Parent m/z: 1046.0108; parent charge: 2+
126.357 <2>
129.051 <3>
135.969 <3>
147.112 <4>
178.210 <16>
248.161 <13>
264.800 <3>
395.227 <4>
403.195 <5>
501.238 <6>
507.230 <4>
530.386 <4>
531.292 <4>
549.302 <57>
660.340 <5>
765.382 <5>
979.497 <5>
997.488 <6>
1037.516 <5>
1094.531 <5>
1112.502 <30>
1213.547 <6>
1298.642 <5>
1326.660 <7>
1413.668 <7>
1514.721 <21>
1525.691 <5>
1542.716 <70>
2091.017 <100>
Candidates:
* DRQTPWNVDTISEPGFTK (confidence 0.99)
Molecular formula: C92H139N25O31; Precursor mass error: +0.1 ppm; Bond coverage: 10 of 17; Measured neutral mass: 2090.007 Da
Fragment matches: 147.112 -> y1; 248.161 -> y2; 395.227 -> y3; 549.302 -> y5; 765.382 -> y7; 979.497 -> y9; 1094.531 -> y10; 501.238 -> b4; 997.488 -> b8; 1112.502 -> b9; 1213.547 -> b10; 1326.660 -> b11; 1413.668 -> b12; 1542.716 -> b13; 531.292 -> y5-H2O; 660.340 -> y6-H2O; 1525.691 -> b13-NH3; 1298.642 -> a11; 1514.721 -> a13; 1037.516 -> parent-NH3++; 2091.017 -> parent; 403.195 -> internal-PGFT

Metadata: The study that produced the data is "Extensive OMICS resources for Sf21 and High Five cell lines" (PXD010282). The study covers Spodoptera frugiperda and Trichoplusia ni. Sample conditions: strain: High Five; material: cells; extract: tryptic peptides, high pH reversed-phase prefractionated; method: MaxQuant Andromeda peak list, HCD FTMS. Proteins were subjected to digestion with trypsin. These are deconvoluted peaks, so an ion of higher charge, the precursor included, can appear at its 1+ m/z.